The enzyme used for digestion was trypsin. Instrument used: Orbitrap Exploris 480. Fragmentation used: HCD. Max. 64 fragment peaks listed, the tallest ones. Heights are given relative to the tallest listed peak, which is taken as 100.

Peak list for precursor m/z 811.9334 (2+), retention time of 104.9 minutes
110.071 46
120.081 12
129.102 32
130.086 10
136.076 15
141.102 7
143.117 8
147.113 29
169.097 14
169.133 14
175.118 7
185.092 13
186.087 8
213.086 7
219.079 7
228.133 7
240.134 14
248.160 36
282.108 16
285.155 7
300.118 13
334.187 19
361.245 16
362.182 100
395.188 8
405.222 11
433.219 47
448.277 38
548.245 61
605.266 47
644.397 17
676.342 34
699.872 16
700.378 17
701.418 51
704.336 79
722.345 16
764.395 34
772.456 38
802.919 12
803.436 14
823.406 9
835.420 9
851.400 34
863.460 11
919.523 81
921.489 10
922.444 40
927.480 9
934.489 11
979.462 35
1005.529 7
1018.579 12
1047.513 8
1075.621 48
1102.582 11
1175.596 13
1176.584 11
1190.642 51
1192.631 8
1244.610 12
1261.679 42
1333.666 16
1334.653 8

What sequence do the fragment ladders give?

The 2+ precursor ion, m/z 811.9334, has neutral mass 1621.852 Da.

Reading the y ions from the C-terminus, with water plus a proton (19.018) as the start:
y1 147.113: +128.095 = K
y2 248.160: +101.047 = T
y3 361.245: +113.085 = L/I
y4 448.277: +87.032 = S
y6 644.397: +196.120 = a gap that could be P + V
y7 701.418: +57.021 = G
y8 772.456: +71.038 = A
y9 919.523: +147.067 = F
y 1075.621: +156.098 = a gap that could be R, or G + V
y 1190.642: +115.021 = D
y 1261.679: +71.037 = A
Gap from the last y ion to MH+: 361.18 = a gap that this step does not resolve

b ions in order from the N-terminus, measured from a proton (1.007):
b 362.182: +361.175 = a gap that this step does not resolve
b 433.219: +71.037 = A
b 548.245: +115.026 = D
b 605.266: +57.021 = G
b 704.336: +99.070 = V
b 851.400: +147.064 = F
b 922.444: +71.044 = A
b 979.462: +57.018 = G

The steps fix [gap 361.175]ADGVFAG[gap 196.120]SLTK, where a mass stands for residues that they leave open. Mass does not tell L from I, so L stands for either.

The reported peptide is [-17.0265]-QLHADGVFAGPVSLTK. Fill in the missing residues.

361.175 = [-17.0265]-QLH (calculated 361.175)
196.120 = PV (calculated 196.121)
Its calculated mass is 1621.846 Da, and the precursor gives 1621.852.

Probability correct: 0.99
Matched peaks: imm. H (110.071), imm. F (120.081), y1-H2O (129.102), y1-NH3 (130.086), y1 (147.113), y2 (248.160), a3 (334.187), y3 (361.245), b3 (362.182), a4 (405.222), b4 (433.219), y4 (448.277), b5 (548.245), b6 (605.266), y6 (644.397), a7 (676.342), y14++ (699.872), y14++ isotope (700.378), y7 (701.418), b7 (704.336), y8 (772.456), parent-H2O++ (802.919), a8 (823.406), b8 (851.400), y9 (919.523), b9 (922.444), b10 (979.462), y11 (1075.621), y12 (1190.642), b13-H2O (1244.610), y13 (1261.679)